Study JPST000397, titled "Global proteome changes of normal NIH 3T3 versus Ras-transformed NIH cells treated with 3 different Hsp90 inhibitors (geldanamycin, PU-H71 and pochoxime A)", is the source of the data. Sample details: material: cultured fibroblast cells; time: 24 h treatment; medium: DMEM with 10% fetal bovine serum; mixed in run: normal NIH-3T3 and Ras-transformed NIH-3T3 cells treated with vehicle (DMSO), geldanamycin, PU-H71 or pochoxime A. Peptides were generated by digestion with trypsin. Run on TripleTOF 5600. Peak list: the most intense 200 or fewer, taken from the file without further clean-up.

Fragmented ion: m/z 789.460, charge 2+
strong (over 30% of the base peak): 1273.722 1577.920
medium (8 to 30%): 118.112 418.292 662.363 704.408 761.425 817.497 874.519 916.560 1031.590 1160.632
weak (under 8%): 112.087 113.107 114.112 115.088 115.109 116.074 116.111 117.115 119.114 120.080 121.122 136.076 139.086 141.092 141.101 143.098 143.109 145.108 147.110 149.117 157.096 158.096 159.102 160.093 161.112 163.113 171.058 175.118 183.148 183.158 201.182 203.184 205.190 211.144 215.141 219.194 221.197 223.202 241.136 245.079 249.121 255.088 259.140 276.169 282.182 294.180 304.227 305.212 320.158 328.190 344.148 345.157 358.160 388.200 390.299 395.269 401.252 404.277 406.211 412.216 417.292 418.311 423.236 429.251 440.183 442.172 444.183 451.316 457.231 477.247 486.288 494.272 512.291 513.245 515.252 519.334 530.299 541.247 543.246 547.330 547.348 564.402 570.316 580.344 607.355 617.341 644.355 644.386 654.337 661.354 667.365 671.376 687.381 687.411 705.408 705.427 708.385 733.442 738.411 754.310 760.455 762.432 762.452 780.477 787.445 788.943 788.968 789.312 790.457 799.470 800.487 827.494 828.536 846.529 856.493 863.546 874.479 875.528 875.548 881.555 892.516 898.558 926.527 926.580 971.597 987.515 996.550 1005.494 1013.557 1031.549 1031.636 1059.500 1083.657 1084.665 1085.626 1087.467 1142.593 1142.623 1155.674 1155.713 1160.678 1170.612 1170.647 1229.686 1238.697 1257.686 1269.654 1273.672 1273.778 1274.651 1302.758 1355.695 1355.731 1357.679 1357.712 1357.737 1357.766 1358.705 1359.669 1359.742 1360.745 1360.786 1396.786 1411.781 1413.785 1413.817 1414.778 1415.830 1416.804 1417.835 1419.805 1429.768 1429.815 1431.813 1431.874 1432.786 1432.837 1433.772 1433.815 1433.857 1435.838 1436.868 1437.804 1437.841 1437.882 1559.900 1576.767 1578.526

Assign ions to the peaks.
precursor = 1577.920; y10 = 1160.632; y8 = 916.560; b3 = 662.363; y6 = 704.408; y9 = 1031.590; b1 = 418.292; b5 = 874.519; reporter ion = 118.112; b4 = 761.425; y7 = 817.497; reporter ion = 121.122; reporter ion = 119.114; reporter ion = 117.115; reporter ion = 116.111; y1 = 175.118; y6-NH3 = 687.381; reporter ion = 113.107; PLA internal = 282.182; tag ion = 305.212; b2 = 547.348; a1 = 390.299; reporter ion = 114.112; y4 = 494.272; PLAF internal = 429.251; a4 = 733.442; y3-NH3 = 406.211; y2-NH3 = 259.140; y2 = 276.169; b8 = 1155.674; b7 = 1084.665; reporter ion = 115.109; y3 = 423.236; a2 = 519.334; y5 = 607.355; y6 isotope = 705.408; y10-H2O = 1142.623; a5 = 846.529; b5-H2O = 856.493; PLAFT internal = 530.299; b5 isotope = 875.528; EDVL internal = 457.231; EDV internal = 344.148; b4 isotope = 762.432; y4-NH3 = 477.247; b9 = 1302.758; y7-H2O = 799.470; LPLA internal = 395.269; y8-H2O = 898.558; AFT internal = 320.158; b3-H2O = 644.355; imm. R-NH3 = 112.087

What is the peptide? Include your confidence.
  [iTRAQ8plex]-LEDVLPLAFTR - 0.99